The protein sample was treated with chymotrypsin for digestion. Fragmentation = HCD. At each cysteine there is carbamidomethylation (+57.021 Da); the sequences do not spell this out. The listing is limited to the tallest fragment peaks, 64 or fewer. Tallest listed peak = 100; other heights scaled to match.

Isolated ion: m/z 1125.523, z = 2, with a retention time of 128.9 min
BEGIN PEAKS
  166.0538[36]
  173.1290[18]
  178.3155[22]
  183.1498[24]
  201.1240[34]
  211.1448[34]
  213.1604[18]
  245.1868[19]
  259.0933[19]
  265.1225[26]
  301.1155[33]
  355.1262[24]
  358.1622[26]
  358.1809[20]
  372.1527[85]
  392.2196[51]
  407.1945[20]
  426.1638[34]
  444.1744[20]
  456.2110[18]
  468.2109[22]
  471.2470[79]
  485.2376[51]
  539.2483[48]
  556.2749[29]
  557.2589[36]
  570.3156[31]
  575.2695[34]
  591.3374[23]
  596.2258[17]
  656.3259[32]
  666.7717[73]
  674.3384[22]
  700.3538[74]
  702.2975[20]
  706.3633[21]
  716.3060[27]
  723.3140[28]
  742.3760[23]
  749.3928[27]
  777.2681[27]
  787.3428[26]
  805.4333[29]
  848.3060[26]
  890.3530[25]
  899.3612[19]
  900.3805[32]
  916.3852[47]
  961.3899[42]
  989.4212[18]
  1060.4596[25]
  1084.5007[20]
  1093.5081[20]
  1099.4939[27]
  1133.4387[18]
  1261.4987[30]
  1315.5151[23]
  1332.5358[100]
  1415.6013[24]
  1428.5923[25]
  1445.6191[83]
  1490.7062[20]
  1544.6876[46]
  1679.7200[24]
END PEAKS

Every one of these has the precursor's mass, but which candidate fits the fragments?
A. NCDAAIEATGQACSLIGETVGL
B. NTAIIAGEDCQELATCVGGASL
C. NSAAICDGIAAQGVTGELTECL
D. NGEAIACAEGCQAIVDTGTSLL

Candidate D. Matched b and y ion counts: 0 for A, 0 for B, 0 for C and 16 for D.

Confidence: 99%
Peak identities: 245.1868 y2, 301.1155 b3, 355.1262 b4-NH3, 372.1527 b4, 468.2109 b5-NH3, 485.2376 b5, 539.2483 b6-NH3, 556.2749 b6, 591.3374 y6, 706.3633 y7, 716.3060 b7, 787.3428 b8, 805.4333 y8, 899.3612 b9-NH3, 916.3852 b9, 1133.4387 b11, 1261.4987 b12, 1315.5151 b13-NH3, 1332.5358 b13, 1428.5923 b14-NH3, 1445.6191 b14, 1544.6876 b15